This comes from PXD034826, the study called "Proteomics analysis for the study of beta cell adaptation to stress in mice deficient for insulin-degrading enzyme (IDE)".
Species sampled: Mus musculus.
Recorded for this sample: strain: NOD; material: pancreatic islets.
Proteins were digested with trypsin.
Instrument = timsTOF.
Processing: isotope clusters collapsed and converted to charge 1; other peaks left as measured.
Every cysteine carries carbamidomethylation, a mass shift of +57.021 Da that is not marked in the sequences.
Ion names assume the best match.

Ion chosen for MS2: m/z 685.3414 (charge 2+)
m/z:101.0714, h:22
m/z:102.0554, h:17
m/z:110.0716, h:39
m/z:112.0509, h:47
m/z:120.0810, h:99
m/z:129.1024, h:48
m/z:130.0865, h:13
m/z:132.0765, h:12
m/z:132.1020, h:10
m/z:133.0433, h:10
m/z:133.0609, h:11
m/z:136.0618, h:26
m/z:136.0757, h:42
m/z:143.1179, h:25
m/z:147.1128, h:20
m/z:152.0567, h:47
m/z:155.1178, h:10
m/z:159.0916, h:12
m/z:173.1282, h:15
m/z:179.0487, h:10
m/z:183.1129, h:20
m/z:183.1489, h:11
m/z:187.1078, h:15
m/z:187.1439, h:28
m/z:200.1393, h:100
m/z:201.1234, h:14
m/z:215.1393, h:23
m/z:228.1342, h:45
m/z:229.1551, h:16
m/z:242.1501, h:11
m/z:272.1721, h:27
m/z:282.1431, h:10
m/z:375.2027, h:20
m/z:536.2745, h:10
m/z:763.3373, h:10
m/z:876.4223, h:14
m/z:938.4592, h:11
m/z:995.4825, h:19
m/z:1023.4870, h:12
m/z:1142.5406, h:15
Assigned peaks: y8 at 938.4592; y9 at 995.4825; y10 at 1142.5406; b2 at 228.1342; b3 at 375.2027; y1-H2O at 102.0554; y2-H2O at 215.1393; a2 at 200.1393; imm. H at 110.0716; imm. F at 120.0810
Possible sequences:
1) NLFGPVNHEELT	60%